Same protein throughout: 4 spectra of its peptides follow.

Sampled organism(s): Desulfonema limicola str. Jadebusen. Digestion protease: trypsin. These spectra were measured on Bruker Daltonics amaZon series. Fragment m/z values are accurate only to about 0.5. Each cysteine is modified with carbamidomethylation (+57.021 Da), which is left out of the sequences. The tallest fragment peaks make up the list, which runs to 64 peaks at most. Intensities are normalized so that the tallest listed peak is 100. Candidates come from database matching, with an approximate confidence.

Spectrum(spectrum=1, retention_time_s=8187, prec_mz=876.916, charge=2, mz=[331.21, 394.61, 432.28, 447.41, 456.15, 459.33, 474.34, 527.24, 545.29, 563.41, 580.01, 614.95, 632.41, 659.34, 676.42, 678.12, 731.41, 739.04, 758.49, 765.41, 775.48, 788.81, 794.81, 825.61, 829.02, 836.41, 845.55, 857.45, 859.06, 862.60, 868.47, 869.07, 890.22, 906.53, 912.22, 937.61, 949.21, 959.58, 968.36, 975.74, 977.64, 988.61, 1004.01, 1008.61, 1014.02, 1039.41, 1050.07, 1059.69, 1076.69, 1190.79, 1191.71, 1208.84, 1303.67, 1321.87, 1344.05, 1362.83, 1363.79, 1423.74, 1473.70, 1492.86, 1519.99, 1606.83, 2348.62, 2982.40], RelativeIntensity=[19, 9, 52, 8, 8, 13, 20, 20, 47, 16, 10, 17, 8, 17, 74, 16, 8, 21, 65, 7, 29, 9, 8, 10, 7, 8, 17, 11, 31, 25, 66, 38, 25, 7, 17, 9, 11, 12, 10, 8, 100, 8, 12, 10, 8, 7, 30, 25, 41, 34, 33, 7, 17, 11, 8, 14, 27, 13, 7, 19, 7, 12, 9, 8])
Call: EFNTANVDSVMLGLDK
Probability: 0.99
Next best: none
Fragment annotation: 432.28 y4 | 474.34 b4-H2O | 545.29 b5-H2O or y5 | 563.41 b5 | 659.34 b6-H2O | 676.42 y6 | 739.04 y14(2+) | 758.49 b7-H2O or y7-NH3 | 775.48 y7 | 845.55 y8-NH3 | 862.60 y8 | 959.58 y9-H2O | 977.64 y9 | 1059.69 y10-NH3 or b10-H2O | 1076.69 y10 | 1190.79 y11 | 1208.84 b11 | 1303.67 b12-H2O | 1321.87 b12 | 1362.83 y13 | 1473.70 b14-H2O | 1606.83 b15

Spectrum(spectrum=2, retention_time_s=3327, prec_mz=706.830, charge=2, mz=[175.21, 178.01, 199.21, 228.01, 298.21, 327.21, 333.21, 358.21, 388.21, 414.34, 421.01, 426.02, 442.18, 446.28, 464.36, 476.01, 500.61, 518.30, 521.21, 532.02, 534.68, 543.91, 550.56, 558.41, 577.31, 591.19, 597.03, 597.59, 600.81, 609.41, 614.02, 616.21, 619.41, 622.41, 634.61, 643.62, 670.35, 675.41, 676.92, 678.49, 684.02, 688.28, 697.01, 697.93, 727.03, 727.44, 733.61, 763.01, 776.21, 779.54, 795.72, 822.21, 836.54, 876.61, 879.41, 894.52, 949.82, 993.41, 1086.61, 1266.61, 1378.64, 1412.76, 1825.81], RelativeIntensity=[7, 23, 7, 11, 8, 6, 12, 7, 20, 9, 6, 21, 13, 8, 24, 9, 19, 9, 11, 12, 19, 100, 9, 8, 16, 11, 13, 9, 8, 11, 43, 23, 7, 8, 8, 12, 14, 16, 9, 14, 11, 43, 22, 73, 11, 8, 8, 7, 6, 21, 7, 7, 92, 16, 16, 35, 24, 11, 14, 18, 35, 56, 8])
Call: YYHLGTSGGGSWK
Probability: 0.99
Next best: none
Fragment annotation: 327.21 b2 | 333.21 y2 | 446.28 b3-H2O | 464.36 b3 | 543.91 y11(2+) | 577.31 b4 | 591.19 y6 | 634.61 b5 | 678.49 y7 | 697.93 precursor-H2O(2+) | 779.54 y8 | 836.54 y9 | 879.41 b8 | 949.82 y10 | 993.41 b10 | 1086.61 y11 | 1266.61 b12

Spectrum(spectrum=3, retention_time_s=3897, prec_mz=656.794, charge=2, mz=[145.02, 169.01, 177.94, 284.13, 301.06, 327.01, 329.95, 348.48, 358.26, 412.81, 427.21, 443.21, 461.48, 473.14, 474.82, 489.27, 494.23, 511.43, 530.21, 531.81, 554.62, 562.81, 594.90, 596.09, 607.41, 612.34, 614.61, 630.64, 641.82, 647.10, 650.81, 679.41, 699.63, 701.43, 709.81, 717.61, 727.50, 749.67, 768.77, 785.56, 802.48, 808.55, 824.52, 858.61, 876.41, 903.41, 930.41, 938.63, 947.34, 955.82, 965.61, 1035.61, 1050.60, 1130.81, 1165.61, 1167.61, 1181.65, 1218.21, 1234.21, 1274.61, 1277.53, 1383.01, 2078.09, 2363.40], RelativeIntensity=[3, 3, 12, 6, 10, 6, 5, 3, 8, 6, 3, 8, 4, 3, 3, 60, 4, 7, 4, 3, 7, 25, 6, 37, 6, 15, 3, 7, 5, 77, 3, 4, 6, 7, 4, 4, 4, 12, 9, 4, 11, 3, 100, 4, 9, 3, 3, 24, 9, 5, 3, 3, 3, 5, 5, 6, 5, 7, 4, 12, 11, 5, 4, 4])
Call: MGWNPDTYSNK
Probability: 0.99
Next best: none
Fragment annotation: 348.48 y3 | 358.26 b3-NH3 | 412.81 y7(2+) | 489.27 b4 | 511.43 y4 | 562.81 y9(2+) | 612.34 y5 | 701.43 b6 | 727.50 y6 | 785.56 b7-NH3 | 802.48 b7 | 824.52 y7 | 938.63 y8 | 965.61 b8 | 1035.61 b9-NH3 | 1181.65 y10

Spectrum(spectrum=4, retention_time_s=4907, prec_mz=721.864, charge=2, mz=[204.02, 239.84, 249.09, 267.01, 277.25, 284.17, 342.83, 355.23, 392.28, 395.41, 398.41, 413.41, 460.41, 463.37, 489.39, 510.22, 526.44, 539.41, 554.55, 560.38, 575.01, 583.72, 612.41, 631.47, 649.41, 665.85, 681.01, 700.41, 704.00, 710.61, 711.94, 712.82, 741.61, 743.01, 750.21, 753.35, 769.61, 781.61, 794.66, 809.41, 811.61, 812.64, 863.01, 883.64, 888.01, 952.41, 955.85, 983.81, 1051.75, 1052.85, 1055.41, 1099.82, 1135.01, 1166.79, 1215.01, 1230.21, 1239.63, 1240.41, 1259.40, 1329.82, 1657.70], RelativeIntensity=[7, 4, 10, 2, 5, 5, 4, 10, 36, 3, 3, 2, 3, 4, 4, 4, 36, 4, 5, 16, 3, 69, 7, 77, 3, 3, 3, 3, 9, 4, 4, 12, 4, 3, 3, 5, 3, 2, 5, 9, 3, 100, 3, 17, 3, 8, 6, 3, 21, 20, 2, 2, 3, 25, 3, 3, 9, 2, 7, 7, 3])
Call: IYDPAAPTPELAGK
Probability: 0.99
Next best: none
Fragment annotation: 277.25 b2 | 392.28 b3 | 489.39 b4 | 526.44 y11(2+) | 560.38 b5 | 583.72 y12(2+) | 631.47 b6 | 700.41 a7 | 710.61 b7-H2O | 712.82 precursor-H2O(2+) | 794.66 y8-H2O | 811.61 b8-H2O | 812.64 y8 | 883.64 y9 | 1051.75 y11 | 1166.79 y12 | 1239.63 b12 | 1329.82 y13

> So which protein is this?
PilC beta-propeller domain-containing protein (dnl_55950, A0A975BDJ5).

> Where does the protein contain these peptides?
MGWNPDTYSNK (289-299), YYHLGTSGGGSWK (375-387), IYDPAAPTPELAGK (649-662), EFNTANVDSVMLGLDK (791-806).

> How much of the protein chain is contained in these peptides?
54 of 1373 amino acid residues (4%).